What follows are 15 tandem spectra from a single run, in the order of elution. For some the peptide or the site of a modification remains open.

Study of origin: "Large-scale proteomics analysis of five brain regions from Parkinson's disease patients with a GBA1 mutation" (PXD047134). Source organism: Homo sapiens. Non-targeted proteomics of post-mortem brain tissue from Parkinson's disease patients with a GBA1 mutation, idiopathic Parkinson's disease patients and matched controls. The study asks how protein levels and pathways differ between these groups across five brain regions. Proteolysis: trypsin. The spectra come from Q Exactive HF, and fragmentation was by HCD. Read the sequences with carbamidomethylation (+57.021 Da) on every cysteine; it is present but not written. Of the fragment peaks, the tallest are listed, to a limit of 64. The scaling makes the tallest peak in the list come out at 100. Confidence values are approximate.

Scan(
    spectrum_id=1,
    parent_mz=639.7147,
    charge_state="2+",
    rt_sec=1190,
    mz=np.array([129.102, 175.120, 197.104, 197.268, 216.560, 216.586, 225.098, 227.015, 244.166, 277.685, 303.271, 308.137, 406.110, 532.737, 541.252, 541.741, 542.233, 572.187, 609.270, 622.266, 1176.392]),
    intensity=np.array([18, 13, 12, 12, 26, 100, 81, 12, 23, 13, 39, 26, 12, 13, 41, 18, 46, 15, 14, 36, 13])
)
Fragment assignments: no assignments
Peptide call: not identified

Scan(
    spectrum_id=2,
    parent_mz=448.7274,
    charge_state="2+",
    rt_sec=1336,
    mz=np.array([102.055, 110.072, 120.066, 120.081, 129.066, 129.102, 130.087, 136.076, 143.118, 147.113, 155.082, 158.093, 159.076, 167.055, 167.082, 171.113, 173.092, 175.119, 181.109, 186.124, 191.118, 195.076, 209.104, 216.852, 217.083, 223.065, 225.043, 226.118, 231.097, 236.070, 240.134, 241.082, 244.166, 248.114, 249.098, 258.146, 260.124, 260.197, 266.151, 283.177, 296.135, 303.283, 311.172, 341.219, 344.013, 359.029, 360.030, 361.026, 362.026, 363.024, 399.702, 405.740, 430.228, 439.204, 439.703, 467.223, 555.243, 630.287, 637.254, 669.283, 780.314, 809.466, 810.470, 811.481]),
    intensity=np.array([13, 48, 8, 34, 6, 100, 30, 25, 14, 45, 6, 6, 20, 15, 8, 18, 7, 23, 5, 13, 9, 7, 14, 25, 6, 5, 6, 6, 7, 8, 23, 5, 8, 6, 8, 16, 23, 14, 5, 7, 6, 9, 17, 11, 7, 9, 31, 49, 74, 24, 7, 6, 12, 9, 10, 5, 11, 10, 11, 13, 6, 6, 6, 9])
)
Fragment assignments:
m/z 129.102: y1-H2O+
m/z 110.072: imm H
m/z 147.113: y1+
m/z 130.087: y1-NH3+
m/z 260.197: y2+
m/z 209.104: b2+
m/z 102.055: imm E
m/z 637.254: b6+
m/z 296.135: b3+
m/z 181.109: a2+
Peptide call: HASPEDIK (prob. 45%); or something else (prob. 55%)

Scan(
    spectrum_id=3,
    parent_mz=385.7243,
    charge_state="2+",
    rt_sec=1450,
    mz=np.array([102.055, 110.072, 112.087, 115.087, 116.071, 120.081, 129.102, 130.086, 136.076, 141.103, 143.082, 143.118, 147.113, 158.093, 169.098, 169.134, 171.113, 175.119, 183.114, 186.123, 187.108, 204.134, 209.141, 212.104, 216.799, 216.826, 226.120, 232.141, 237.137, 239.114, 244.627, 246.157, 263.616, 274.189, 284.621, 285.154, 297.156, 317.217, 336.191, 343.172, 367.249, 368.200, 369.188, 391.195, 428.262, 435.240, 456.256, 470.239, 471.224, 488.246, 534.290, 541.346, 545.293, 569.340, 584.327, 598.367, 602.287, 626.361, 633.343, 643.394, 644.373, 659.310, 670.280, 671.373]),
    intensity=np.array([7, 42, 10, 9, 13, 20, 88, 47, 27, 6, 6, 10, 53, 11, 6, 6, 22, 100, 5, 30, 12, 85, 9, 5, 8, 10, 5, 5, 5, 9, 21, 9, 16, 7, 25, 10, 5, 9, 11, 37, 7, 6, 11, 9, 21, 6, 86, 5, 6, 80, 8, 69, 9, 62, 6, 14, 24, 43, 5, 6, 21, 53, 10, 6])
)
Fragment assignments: no assignments
Peptide call: not identified
Several fragments fit a peptide of similar m/z: LGNPTDR/2 at m/z 386.70, with b2+ 171.113, y1+ 175.119, b3+ 285.154, y3+ 391.195, y4+ 488.246, y5+ 602.287, y6+ 659.310

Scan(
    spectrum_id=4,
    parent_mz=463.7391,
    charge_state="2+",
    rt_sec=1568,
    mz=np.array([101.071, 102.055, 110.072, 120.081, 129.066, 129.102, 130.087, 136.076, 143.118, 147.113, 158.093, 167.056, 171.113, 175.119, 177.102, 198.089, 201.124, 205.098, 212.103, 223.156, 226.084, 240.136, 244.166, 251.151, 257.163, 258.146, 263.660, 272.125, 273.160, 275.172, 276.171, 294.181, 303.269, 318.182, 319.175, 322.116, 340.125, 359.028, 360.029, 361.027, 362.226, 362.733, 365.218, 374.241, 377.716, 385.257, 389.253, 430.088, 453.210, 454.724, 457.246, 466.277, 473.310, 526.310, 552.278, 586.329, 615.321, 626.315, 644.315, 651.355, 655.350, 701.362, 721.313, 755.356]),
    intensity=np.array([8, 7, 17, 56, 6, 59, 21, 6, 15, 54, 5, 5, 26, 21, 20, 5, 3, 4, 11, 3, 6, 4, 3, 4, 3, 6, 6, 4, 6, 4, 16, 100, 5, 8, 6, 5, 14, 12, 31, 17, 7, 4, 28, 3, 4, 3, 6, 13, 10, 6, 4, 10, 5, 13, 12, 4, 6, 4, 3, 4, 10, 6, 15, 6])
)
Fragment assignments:
m/z 175.119: y1+
m/z 110.072: imm H
m/z 526.310: y4+
m/z 655.350: y5+
m/z 102.055: imm E
m/z 263.660: y4++
m/z 319.175: y5-H2O++
m/z 389.253: y3+
m/z 158.093: y1-NH3+
m/z 272.125: b3+
m/z 377.716: y6++
Peptide call: GDVEHTIR (prob. 80%); or something else (prob. 20%)

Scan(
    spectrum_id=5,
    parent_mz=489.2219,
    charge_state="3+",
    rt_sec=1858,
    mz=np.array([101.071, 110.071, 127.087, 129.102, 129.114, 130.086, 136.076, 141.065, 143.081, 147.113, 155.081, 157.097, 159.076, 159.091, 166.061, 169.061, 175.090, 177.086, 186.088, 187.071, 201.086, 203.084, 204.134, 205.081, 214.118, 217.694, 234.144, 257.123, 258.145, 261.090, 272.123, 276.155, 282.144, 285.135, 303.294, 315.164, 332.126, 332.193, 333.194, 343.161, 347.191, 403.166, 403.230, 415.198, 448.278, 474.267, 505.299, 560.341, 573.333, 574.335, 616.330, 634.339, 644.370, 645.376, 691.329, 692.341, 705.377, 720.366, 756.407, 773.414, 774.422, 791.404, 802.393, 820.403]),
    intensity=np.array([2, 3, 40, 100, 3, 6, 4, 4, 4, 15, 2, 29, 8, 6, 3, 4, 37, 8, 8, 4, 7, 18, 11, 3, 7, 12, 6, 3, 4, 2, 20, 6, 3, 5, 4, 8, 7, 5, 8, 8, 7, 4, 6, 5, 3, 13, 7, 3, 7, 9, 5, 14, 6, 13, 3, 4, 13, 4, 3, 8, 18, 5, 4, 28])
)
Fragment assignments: no assignments
Peptide call: no reliable match

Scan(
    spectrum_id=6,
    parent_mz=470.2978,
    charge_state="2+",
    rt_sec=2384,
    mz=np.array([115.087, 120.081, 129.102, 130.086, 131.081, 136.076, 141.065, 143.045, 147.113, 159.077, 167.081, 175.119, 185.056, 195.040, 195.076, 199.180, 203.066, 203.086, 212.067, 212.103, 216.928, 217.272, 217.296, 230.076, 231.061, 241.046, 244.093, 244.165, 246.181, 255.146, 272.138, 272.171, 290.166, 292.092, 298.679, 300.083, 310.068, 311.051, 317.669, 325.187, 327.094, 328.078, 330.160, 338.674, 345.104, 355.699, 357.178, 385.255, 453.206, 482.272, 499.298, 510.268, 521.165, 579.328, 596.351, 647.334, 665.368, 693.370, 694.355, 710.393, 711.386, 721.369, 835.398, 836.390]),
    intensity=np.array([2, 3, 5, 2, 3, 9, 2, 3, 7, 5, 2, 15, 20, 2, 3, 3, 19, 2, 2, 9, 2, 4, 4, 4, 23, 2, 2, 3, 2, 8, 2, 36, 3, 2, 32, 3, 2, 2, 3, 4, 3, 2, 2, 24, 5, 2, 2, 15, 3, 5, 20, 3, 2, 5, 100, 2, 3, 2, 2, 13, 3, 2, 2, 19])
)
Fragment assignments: no assignments
Peptide call: not identified
Several fragments fit a peptide of similar m/z: DDNPNLPR/2 at m/z 470.73, with y1+ 175.119, b2+ 231.061, y2+ 272.171, b3+ 345.104, y3+ 385.255, y4+ 499.298, y5+ 596.351, y6+ 710.393

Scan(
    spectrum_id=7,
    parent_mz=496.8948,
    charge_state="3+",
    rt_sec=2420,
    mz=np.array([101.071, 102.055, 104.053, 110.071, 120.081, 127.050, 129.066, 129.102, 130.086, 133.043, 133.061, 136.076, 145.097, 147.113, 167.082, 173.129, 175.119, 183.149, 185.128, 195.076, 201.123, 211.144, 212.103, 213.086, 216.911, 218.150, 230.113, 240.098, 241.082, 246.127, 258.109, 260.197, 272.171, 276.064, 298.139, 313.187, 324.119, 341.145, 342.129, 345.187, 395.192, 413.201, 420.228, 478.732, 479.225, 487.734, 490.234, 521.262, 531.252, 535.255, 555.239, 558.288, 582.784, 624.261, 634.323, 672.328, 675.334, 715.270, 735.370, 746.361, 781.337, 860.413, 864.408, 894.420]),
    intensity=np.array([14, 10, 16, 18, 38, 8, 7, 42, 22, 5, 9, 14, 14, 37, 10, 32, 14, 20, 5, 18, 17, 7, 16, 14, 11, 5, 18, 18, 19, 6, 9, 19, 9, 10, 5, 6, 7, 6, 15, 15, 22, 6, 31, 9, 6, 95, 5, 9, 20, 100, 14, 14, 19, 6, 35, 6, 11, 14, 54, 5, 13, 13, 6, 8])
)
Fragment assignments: no assignments
Peptide call: no reliable match

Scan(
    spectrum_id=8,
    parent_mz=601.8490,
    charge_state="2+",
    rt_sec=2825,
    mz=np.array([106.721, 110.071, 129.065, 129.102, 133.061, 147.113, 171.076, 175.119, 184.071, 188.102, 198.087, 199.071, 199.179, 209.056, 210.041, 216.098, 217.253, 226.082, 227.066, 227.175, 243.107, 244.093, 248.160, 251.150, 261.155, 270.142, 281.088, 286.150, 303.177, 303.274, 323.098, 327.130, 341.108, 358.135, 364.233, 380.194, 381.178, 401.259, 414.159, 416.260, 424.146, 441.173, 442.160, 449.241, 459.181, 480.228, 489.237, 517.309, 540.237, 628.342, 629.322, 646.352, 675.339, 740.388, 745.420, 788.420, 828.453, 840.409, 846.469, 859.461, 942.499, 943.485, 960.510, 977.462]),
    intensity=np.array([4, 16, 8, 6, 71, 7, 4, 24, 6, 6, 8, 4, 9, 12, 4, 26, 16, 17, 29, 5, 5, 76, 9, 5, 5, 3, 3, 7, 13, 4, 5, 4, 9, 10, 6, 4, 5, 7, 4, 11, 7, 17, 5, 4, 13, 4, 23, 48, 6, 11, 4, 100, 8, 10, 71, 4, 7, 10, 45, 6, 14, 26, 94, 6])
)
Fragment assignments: no assignments
Peptide call: unassigned
Several fragments fit a peptide of similar m/z: DQNTVETLQR/2 at m/z 602.30, with y1+ 175.119, b2+ 244.093, y2+ 303.177, b3+ 358.135, y3+ 416.260, b4+ 459.181, y4+ 517.309, y5+ 646.352, y6+ 745.420, y7+ 846.469, y8+ 960.510

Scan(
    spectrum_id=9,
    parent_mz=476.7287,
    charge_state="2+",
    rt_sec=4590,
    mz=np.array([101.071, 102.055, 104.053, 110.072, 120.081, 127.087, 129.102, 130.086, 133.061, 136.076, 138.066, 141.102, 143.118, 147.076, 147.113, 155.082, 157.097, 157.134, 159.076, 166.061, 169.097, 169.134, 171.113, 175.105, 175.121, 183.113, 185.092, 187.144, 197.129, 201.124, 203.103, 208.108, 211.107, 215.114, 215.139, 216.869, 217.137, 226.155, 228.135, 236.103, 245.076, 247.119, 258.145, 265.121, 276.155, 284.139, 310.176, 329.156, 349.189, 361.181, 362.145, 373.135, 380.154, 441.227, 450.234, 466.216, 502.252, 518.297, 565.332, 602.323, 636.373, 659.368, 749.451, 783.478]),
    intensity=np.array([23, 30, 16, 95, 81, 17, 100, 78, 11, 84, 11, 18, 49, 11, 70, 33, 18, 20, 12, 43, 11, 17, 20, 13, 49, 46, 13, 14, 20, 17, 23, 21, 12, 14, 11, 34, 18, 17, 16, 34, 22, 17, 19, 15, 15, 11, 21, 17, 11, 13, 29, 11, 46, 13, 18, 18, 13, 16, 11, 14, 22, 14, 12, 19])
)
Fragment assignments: no assignments
Peptide call: none found

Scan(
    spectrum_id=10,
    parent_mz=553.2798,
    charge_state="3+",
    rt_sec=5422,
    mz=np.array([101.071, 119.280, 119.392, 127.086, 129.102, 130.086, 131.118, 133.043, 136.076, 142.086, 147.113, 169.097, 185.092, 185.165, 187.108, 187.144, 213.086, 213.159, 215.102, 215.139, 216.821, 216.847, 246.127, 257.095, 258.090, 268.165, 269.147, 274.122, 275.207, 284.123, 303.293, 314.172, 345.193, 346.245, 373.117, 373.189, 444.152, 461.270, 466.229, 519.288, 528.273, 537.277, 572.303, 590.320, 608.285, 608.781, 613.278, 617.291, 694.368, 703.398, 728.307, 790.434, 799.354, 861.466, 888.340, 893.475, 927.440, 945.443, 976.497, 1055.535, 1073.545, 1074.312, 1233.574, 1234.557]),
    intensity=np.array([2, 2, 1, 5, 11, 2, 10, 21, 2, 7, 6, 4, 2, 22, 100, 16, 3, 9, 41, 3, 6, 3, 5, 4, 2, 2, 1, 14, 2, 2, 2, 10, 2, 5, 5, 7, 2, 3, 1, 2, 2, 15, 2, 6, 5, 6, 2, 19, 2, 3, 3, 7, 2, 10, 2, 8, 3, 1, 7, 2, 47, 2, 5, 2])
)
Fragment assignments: no assignments
Peptide call: not identified

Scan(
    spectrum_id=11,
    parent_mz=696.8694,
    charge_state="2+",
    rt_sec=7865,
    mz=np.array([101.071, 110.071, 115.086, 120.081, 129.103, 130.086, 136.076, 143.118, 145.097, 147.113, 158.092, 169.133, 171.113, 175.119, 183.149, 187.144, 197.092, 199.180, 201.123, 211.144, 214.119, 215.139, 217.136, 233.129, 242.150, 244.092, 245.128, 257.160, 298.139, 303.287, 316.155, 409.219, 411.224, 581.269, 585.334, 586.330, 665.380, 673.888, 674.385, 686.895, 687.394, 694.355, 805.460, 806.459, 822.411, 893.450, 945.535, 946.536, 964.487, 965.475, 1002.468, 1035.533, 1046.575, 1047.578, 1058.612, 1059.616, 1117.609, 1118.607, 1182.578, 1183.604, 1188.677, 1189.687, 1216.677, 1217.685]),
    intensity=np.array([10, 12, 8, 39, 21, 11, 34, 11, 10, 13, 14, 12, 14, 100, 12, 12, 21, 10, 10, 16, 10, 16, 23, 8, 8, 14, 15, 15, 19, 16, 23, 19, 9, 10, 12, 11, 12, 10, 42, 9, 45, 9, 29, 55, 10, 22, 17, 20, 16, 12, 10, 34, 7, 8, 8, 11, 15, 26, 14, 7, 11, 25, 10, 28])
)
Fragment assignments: no assignments
Peptide call: no reliable match

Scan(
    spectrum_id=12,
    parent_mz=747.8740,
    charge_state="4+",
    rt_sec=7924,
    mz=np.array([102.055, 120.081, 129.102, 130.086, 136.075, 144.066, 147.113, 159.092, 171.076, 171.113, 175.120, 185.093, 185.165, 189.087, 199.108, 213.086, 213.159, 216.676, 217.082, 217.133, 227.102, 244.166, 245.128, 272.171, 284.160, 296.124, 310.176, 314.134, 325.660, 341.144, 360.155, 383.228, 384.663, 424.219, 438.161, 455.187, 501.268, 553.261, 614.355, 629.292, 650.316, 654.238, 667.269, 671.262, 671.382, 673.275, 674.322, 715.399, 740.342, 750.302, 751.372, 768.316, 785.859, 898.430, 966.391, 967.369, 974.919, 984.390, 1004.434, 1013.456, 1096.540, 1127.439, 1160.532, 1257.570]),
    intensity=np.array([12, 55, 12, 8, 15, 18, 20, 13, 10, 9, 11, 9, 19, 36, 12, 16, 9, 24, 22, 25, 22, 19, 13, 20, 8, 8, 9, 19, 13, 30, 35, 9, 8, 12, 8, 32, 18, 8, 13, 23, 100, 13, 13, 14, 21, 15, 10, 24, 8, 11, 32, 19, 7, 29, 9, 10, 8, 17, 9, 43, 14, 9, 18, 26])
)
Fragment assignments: no assignments
Peptide call: no confident match
Several fragments fit a peptide of similar m/z: DTPENNPDTPFDFTPENYK/3 at m/z 747.66, with y1+ 147.113, b2+ 217.082, y2+ 310.176, b3+ 314.134, y3+ 424.219, y4+ 553.261, y5+ 650.316, b6+ 671.262, b7+ 768.316, y7+ 898.430, b9+ 984.390, y8+ 1013.456, y9+ 1160.532

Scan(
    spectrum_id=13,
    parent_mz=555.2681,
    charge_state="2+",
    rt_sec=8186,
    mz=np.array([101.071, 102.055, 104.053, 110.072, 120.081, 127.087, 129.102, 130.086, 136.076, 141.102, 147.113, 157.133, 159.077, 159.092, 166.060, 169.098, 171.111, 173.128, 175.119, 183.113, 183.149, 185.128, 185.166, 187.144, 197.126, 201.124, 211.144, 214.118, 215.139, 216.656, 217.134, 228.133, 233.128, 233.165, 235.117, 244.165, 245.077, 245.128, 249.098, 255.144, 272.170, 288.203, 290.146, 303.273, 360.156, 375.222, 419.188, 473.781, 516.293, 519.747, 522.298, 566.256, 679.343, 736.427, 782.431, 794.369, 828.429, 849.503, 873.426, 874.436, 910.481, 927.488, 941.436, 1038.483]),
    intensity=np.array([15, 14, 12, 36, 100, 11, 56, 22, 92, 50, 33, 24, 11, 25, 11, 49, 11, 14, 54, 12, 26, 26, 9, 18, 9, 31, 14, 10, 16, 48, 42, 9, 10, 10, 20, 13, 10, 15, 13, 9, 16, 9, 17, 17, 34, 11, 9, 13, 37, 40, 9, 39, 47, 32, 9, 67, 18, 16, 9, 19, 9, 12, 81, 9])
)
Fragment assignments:
m/z 136.076: imm Y
m/z 941.436: y7+
m/z 129.102: y1-H2O+
m/z 141.102: a2+
m/z 169.098: b2+
m/z 519.747: y8++
m/z 147.113: y1+
m/z 159.092: imm W
m/z 130.086: y1-NH3+
m/z 102.055: imm E
m/z 1038.483: y8+
Peptide call: APYWTNTEK (prob. 40%); or something else (prob. 60%)

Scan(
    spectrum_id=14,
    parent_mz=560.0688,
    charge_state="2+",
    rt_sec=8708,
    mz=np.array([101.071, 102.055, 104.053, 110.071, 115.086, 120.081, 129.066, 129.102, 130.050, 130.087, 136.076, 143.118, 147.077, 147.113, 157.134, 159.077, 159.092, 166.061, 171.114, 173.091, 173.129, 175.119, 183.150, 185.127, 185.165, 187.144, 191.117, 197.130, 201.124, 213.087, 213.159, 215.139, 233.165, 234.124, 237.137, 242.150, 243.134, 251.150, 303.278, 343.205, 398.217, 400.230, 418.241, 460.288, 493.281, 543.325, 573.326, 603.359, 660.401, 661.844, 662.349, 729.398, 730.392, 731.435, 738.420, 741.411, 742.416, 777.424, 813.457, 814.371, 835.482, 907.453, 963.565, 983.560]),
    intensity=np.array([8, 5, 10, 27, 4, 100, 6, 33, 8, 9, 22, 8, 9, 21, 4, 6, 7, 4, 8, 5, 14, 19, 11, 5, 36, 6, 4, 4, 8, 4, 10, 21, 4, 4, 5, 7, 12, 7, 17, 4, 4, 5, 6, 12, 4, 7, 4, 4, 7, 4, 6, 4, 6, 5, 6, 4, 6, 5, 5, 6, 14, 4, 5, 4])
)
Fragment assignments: no assignments
Peptide call: unidentified

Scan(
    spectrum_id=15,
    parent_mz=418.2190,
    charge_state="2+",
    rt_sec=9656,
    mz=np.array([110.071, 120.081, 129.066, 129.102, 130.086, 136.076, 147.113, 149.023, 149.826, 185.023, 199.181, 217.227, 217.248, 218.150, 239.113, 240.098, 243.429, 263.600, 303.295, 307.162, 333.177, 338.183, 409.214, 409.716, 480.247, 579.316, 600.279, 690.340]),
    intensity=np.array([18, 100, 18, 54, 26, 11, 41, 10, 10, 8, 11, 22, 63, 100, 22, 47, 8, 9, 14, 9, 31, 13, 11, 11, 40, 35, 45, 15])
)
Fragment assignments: no assignments
Peptide call: no confident match